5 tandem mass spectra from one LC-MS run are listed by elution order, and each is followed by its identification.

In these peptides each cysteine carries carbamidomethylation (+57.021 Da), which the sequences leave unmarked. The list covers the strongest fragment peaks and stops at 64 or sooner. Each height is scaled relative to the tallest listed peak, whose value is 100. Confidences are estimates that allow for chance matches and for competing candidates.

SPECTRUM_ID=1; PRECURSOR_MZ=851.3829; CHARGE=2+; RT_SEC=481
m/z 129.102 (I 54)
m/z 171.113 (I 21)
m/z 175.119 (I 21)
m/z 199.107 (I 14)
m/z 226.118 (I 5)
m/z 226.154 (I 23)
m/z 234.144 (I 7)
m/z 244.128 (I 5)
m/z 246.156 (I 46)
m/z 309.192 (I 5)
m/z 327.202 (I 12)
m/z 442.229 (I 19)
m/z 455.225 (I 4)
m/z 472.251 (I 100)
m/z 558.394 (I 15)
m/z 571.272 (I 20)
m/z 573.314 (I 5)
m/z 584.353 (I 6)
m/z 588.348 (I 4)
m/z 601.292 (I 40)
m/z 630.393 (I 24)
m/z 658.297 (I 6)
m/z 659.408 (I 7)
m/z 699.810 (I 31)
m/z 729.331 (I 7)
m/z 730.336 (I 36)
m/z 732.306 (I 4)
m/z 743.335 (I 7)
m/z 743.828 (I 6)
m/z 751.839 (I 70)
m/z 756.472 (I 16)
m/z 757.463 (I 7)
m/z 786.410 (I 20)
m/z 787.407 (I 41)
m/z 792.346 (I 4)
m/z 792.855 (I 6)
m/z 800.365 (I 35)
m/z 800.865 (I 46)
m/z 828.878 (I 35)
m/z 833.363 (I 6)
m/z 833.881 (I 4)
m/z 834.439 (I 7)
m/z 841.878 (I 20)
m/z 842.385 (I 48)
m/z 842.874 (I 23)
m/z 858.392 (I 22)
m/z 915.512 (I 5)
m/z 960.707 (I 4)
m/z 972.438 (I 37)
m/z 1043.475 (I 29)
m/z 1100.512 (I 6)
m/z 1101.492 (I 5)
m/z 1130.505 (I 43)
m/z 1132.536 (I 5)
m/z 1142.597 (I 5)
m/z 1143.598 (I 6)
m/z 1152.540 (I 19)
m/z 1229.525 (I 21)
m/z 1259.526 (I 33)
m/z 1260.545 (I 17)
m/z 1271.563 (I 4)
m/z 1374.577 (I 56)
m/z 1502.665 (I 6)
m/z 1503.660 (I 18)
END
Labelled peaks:
175.119 → y1 +R
246.156 → y2 +A
472.251 → y4 +PE
601.292 → y5 +E
730.336 → y6 +E
858.392 → y7 +Q
972.438 → y8 +N
1043.475 → y9 +A
1130.505 → y10 +S
1374.577 → y12 +DE
1502.665 → y13 +K
751.839 → y13^2
800.365 → y14^2 +P
199.107 → b2 +TP
327.202 → b3 +K
442.229 → b4 +D
571.272 → b5 +E
658.297 → b6 +S
1229.525 → b11
455.225 → y4-NH3
309.192 → b3-H2O
171.113 → a2
841.878 → precursor-H2O^2
226.154 → PK internal
244.128 → KD internal
800.865 → y14^2 iso1
842.385 → precursor-H2O^2 iso1
1503.660 → y13 iso1
Best hit: TPKDESANQEEPEAR with an M+1 precursor
Match confidence: very likely, 90%
Other contenders: none in contention
Mods: none; Calculated mass: 1699.7649 Da

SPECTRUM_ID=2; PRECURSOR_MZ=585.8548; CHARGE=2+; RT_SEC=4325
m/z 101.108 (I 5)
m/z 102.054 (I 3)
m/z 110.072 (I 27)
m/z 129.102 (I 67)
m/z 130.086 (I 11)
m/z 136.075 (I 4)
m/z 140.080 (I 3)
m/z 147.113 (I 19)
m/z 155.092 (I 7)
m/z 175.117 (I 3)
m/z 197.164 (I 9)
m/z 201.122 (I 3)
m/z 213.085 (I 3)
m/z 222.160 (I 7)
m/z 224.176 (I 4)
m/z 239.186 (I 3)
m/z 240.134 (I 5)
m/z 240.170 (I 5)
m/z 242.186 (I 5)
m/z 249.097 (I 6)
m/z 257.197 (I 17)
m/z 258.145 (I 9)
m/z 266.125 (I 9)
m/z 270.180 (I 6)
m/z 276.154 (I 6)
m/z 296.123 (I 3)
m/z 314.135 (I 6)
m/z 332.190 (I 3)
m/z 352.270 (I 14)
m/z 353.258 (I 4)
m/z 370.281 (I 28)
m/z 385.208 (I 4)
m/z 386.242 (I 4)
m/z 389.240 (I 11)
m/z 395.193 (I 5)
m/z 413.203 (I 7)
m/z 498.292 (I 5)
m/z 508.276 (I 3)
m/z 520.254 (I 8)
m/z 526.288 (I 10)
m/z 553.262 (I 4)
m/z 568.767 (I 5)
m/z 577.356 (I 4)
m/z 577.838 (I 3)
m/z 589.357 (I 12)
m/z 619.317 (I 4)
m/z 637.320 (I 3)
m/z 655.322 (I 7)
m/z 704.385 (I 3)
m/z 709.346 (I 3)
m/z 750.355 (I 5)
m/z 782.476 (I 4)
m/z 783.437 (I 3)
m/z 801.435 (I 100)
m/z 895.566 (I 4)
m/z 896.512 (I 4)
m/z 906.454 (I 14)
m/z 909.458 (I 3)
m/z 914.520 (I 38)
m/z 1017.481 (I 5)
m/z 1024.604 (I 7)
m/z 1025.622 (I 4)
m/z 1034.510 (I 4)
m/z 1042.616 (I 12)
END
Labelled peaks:
147.113 → y1 +K
276.154 → y2 +E
389.240 → y3 +L
589.357 → y5 +TV
704.385 → y6 +D
801.435 → y7 +P
914.520 → y8 +I
1042.616 → y9 +K
257.197 → b2 +KK
370.281 → b3 +I
782.476 → b7
895.566 → b8 +L
1024.604 → b9 +E
129.102 → y1-H2O
130.086 → y1-NH3
258.145 → y2-H2O
896.512 → y8-H2O
239.186 → b2-H2O
240.170 → b2-NH3
352.270 → b3-H2O
353.258 → b3-NH3
101.108 → a1
201.122 → TV internal
213.085 → PD internal
242.186 → KI internal
296.123 → PDT-H2O internal
314.135 → PDT internal
413.203 → PDTV internal
526.288 → PDTVL internal
102.054 → immonium E
Best hit: KKIPDTVLEK
Match confidence: near certain, 99%
Other contenders: none in contention
Mods: none; Calculated mass: 1169.7020 Da

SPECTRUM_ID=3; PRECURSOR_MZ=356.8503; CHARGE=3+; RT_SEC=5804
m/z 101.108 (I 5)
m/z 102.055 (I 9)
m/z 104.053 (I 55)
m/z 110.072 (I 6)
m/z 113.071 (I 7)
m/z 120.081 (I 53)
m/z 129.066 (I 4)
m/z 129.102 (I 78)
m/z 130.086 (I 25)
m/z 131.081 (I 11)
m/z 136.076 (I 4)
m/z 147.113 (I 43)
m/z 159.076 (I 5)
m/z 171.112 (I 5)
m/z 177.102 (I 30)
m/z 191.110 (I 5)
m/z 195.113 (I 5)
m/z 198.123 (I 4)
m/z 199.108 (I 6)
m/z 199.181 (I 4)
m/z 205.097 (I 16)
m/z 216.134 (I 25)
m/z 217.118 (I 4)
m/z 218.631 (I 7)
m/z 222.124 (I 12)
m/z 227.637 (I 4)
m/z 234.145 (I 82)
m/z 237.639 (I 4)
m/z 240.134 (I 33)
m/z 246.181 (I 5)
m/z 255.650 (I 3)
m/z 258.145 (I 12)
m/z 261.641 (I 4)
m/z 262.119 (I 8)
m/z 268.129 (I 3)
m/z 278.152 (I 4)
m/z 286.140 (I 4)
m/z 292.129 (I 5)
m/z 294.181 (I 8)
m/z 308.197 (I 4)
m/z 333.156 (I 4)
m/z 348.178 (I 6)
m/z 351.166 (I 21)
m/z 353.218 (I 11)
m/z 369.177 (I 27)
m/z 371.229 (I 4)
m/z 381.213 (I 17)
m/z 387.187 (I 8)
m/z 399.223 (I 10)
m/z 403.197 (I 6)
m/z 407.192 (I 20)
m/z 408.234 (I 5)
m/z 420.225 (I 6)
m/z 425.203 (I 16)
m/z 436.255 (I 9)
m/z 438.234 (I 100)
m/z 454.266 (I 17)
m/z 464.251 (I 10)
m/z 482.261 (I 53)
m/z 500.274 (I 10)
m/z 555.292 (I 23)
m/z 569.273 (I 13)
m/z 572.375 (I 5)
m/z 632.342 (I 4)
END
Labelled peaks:
147.113 → y1 +K
234.145 → y2 +S
381.213 → y3 +F
191.110 → y3^2
438.234 → y4 +G
569.273 → y5 +M
258.145 → b2 +EK
387.187 → b3 +E
500.274 → b4 +L
129.102 → y1-H2O
130.086 → y1-NH3
216.134 → y2-H2O
217.118 → y2-NH3
420.225 → y4-H2O
240.134 → b2-H2O
369.177 → b3-H2O
482.261 → b4-H2O
102.055 → a1
177.102 → GF-CO internal
205.097 → GF internal
292.129 → GFS internal
353.218 → KEL-H2O internal
371.229 → KEL internal
101.108 → immonium K
104.053 → immonium M
120.081 → immonium F
Best hit: EKELMGFSK
Match confidence: near certain, 99%
Other contenders: none in contention
Mods: none; Calculated mass: 1067.5321 Da

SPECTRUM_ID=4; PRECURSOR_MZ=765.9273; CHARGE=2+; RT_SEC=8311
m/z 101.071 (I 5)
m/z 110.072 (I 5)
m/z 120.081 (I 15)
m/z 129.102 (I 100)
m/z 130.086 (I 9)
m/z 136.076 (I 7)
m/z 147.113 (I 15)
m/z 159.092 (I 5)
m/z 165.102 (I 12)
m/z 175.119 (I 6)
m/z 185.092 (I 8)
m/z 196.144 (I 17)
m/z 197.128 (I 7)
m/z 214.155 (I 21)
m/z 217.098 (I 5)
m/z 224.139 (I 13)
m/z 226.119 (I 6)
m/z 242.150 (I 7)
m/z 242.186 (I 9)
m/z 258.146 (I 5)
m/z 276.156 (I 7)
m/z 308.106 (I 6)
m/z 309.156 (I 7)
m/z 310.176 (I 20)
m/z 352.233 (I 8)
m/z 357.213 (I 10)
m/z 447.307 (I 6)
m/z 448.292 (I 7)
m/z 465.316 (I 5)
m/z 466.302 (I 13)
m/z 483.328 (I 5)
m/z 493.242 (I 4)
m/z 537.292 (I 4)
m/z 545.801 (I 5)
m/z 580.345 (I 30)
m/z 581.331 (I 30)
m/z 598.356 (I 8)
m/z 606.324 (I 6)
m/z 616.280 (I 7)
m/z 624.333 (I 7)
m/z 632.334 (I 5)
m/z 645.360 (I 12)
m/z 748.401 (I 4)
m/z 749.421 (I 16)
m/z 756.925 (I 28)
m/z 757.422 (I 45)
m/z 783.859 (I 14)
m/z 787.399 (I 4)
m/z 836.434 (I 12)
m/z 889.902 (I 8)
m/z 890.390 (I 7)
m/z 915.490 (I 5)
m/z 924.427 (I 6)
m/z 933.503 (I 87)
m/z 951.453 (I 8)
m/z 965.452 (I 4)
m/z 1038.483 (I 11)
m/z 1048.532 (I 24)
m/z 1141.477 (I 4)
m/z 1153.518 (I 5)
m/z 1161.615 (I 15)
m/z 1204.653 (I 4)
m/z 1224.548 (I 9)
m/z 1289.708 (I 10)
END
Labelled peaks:
147.113 → y1 +K
310.176 → y2 +Y
749.421 → y6
933.503 → y8 +PS
1048.532 → y9 +D
1161.615 → y10 +L
1289.708 → y11 +K
645.360 → y11^2
242.150 → b2 +QI
483.328 → b4 +KL
598.356 → b5 +D
129.102 → y1-H2O
130.086 → y1-NH3
915.490 → y8-H2O
224.139 → b2-H2O
352.233 → b3-H2O
465.316 → b4-H2O
466.302 → b4-NH3
580.345 → b5-H2O
581.331 → b5-NH3
545.801 → b10-H2O^2
1204.653 → b11-NH3
101.071 → a1
214.155 → a2
756.925 → precursor-H2O^2
757.422 → precursor-NH3^2
185.092 → PS internal
226.119 → PQ internal
242.186 → IK internal
357.213 → KLD internal
624.333 → PSPQTI internal
136.076 → immonium Y
Best hit: QIKLDPSPQTIYK
Match confidence: near certain, 99%
Other contenders: none in contention
Mods: none; Calculated mass: 1529.8453 Da

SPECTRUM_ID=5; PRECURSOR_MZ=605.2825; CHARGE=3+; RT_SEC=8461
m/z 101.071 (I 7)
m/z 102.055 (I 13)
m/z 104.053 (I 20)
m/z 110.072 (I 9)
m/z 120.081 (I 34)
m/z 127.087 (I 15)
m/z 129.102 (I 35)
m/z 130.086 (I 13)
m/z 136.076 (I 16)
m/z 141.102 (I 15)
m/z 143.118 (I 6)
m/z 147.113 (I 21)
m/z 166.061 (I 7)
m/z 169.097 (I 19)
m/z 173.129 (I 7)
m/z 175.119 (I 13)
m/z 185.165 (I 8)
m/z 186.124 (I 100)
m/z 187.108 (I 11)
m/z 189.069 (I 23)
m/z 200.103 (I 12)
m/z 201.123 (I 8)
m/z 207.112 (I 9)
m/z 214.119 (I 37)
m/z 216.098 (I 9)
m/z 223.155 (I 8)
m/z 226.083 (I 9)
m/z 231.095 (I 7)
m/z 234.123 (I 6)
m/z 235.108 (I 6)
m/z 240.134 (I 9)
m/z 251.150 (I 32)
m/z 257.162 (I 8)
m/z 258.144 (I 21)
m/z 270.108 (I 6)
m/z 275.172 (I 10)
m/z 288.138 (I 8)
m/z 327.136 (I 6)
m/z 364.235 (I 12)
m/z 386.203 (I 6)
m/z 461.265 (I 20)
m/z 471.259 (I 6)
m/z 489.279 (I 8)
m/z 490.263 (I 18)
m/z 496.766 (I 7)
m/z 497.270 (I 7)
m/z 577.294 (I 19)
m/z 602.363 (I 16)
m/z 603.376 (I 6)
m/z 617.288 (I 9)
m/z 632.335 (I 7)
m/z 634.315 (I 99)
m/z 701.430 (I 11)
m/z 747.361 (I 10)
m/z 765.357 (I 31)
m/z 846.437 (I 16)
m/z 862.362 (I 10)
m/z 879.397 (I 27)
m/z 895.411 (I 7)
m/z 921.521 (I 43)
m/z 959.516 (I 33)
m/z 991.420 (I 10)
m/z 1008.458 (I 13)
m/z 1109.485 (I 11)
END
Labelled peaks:
147.113 → y1 +K
275.172 → y2 +Q
490.263 → y4 +SQ
577.294 → y5 +S
634.315 → y6 +G
765.357 → y7 +M
879.397 → y8 +N
1109.485 → y10 +TE
214.119 → b2 +NV
471.259 → b5 +SGI
129.102 → y1-H2O
130.086 → y1-NH3
257.162 → y2-H2O
258.144 → y2-NH3
386.203 → y3-NH3
617.288 → y6-NH3
862.362 → y8-NH3
991.420 → y9-NH3
186.124 → a2
169.097 → VS-H2O internal
173.129 → IS-CO internal
187.108 → VS internal
189.069 → MG internal
201.123 → IS internal
207.112 → SF-CO internal
216.098 → SQ internal
235.108 → SF internal
101.071 → immonium Q
102.055 → immonium E
104.053 → immonium M
120.081 → immonium F
Best hit: NVSGISFTENMGSSQQK
Match confidence: near certain, 99%
Other contenders: none in contention
Mods: none; Calculated mass: 1812.8312 Da

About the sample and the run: Species: Homo sapiens. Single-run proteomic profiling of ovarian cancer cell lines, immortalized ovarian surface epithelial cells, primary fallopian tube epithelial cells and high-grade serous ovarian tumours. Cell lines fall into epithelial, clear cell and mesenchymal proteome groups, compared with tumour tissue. Recorded for this sample: material: cell line; strain: PEO1. Proteins were digested with trypsin. Fragmentation was carried out by HCD.